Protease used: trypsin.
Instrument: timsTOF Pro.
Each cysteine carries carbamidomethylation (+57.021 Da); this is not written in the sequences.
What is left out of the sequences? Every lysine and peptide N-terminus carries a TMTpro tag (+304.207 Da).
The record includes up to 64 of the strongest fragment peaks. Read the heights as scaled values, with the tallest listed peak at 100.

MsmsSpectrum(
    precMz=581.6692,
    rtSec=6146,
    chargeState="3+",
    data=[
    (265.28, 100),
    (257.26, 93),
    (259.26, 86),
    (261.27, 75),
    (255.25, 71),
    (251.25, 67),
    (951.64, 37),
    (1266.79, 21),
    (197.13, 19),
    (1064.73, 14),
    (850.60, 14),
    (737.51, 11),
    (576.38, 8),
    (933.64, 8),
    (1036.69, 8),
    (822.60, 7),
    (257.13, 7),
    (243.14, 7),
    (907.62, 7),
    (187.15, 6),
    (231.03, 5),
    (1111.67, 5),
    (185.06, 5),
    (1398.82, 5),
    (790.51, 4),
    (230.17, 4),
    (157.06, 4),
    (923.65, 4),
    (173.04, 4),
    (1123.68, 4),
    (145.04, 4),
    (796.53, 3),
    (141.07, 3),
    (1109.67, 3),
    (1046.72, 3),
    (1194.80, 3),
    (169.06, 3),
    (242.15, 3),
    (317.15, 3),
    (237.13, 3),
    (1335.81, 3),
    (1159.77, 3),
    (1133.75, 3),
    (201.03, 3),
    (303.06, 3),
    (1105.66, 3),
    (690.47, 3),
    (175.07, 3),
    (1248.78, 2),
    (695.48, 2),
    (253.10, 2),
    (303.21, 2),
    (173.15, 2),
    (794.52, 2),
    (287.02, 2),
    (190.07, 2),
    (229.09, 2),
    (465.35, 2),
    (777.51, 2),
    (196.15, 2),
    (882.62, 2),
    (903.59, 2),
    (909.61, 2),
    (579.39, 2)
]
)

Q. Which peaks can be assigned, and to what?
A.
m/z 737.51: b1 +K
m/z 850.60: b2 +I
m/z 951.64: b3 +T
m/z 1064.73: b4 +I
m/z 576.38: b5^2 +S
m/z 1266.79: b6 +D
m/z 242.15: y2-H2O
m/z 243.14: y2-NH3
m/z 933.64: b3-H2O
m/z 1046.72: b4-H2O
m/z 1133.75: b5-H2O
m/z 1248.78: b6-H2O
m/z 822.60: a2
m/z 923.65: a3

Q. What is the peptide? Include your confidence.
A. {"KITISDCGQL": "very high, 99%"}

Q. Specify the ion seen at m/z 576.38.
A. You are looking at b5^2 at m/z 576.38, which corresponds to the first 5 residues (KITIS), charge 2+.

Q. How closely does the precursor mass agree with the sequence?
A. Theoretical m/z 581.6704; mass error -2.1 ppm.

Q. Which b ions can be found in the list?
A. b1, b2, b3, b4, b5 and b6.